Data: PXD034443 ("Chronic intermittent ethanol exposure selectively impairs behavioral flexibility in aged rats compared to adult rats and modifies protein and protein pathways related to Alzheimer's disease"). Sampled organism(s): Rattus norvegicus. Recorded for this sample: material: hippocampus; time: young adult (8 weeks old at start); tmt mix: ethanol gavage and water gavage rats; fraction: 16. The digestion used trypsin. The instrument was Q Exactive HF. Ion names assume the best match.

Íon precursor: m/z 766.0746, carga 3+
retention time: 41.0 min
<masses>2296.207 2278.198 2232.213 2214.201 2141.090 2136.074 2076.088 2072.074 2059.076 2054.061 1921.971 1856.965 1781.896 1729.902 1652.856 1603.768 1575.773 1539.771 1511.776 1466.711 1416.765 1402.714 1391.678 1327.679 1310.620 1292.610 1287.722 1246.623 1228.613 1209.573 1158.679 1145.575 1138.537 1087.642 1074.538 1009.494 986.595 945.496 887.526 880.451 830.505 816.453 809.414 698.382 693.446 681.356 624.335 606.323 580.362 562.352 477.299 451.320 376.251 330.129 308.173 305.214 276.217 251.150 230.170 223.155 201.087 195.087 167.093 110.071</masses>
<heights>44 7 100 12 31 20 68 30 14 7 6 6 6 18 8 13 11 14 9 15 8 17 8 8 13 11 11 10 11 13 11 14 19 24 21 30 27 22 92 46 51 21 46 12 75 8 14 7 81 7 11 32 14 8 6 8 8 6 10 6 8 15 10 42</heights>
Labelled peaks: {"451.320": "y1 +K[+304.2071]", "580.362": "y2 +E", "693.446": "y3 +I", "830.505": "y4 +H", "887.526": "y5 +G", "986.595": "y6 +V", "1087.642": "y7 +T", "1158.679": "y8 +A", "1287.722": "y9 +E", "1416.765": "y10 +E", "376.251": "b1 +[+304.2071]-A", "477.299": "b2 +T", "624.335": "b3 +M[+15.9949]", "681.356": "b4 +G", "809.414": "b5 +Q", "880.451": "b6 +A", "1009.494": "b7 +E", "1138.537": "b8 +E", "1209.573": "b9 +A", "1310.620": "b10 +T", "1466.711": "b12 +VG", "1603.768": "b13 +H", "562.352": "y2-H2O", "1856.965": "y15-CH4SO", "606.323": "b3-H2O", "816.453": "b6-CH4SO", "945.496": "b7-CH4SO", "1074.538": "b8-CH4SO", "1145.575": "b9-CH4SO", "1246.623": "b10-CH4SO", "1292.610": "b10-H2O", "1391.678": "b11-H2O", "1402.714": "b12-CH4SO", "1539.771": "b13-CH4SO", "1652.856": "b14-CH4SO", "1781.896": "b15-CH4SO", "1575.773": "a13", "2296.207": "precursor", "167.093": "internal GH-CO", "195.087": "internal GH", "201.087": "internal AE", "223.155": "internal HI-CO", "251.150": "internal HI", "308.173": "internal GHI", "330.129": "internal AEE", "110.071": "immonium H", "305.214": "tag ion"}
Possible sequences: {"[+304.2071]-ATM[+15.9949]GQAEEATVGHIEK[+304.2071]": "99%"}
Elemental formula: C85[13C]14H164N22[15N]4O33S
Precursor mass error: -0.3 ppm
Matched intensity: 73%
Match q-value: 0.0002
Taxon: Rattus norvegicus
Residues the ladder does not order: none